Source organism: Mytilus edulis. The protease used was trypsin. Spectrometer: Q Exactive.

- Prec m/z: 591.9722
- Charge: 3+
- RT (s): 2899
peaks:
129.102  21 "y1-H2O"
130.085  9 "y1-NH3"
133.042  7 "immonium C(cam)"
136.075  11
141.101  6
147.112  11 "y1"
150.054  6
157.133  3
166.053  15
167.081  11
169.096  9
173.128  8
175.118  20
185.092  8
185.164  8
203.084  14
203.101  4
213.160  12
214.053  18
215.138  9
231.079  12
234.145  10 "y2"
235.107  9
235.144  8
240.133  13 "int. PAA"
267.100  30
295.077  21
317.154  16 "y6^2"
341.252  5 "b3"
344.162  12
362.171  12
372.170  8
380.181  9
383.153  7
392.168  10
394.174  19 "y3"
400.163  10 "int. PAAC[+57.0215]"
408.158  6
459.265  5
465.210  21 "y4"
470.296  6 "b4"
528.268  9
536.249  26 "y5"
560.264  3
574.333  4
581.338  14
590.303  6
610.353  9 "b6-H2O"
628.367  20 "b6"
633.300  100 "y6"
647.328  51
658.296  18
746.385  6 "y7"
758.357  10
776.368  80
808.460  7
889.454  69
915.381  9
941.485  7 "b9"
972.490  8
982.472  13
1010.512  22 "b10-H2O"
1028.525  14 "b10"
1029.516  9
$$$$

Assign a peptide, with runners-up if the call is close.
KVIEGTPSESLPAAC[+57.0215]SK (99%)

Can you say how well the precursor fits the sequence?
Theory gives m/z 591.9732; the error is then -1.7 ppm.

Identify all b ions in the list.
b3, b4, b6, b9 and b10.